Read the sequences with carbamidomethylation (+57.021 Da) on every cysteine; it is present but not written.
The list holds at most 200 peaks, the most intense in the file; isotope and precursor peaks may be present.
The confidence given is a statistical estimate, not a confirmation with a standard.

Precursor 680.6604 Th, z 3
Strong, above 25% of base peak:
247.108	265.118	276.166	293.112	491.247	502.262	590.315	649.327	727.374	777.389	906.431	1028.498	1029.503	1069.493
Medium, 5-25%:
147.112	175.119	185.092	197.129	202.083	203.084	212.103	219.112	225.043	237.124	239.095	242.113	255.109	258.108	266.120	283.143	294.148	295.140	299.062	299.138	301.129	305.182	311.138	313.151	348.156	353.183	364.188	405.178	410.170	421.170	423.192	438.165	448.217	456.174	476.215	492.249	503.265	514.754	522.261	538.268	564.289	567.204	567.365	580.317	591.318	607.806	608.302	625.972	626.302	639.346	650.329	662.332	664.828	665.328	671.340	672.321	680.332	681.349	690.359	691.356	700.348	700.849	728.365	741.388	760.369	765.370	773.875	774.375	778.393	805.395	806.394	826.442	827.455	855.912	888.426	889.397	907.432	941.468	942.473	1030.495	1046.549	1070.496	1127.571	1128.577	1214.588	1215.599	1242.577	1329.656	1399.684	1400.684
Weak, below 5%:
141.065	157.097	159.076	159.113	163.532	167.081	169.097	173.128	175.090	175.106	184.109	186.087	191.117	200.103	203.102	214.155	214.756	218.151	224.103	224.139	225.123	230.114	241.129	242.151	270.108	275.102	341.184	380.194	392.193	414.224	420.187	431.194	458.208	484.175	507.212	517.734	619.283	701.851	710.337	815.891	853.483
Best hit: AGTTYFANSVSDVHVGESAK (almost certain, 99%)
Modified residues: none | Elemental formula: C88H134N24O32 | Calculated mass: 2038.9596 Da | Precursor mass error: -0.1 ppm | Matched intensity: 29% | Bonds covered: 15 of 19 | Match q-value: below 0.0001 | Source protein: Transport protein involved in the [Fe-S] cluster assembly (sufD, Q6MRA4) | Measured neutral mass: 2038.959 Da
Assigned peaks:
y1 147.112
y2 218.151
y3 305.182
y5 491.247
y6 590.315
y7 727.374
y7++ 364.188
y8 826.442
y9 941.468
y10 1028.498
y10++ 514.754
y11 1127.571
y11++ 564.289
y12++ 607.806
y13++ 664.828
y14 1399.684
y14++ 700.348
y15++ 773.875
b3 230.114
y5-H2O++ 237.124
y15-NH3++ 765.370
b3-H2O 212.103
b4-H2O 313.151
b5-H2O 476.215
internal FANS 420.187
y5 M+1 492.249
y6 M+1 591.318
y12++ M+1 608.302
y13++ M+1 665.328
y14++ M+1 700.849
y15++ M+1 774.375
y9 M+1 942.473
y10 M+1 1029.503
y14 M+1 1400.684
Likely also present: EYYEQFPETR (2+, m/z 681.30): y1 175.119, y2 276.166, b2 293.112, b3 456.174, y4 502.262, y5 649.327, y6 777.389, y7 906.431, y8 1069.493

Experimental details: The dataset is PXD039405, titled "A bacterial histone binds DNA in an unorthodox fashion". Recorded for this sample: organism: Bdellovibrio bacteriovorus; material: cells; extract: whole cell extract; method: Q Exactive, HCD, 120 min gradient. Proteins were cut into peptides with trypsin. Ions fragmented via HCD.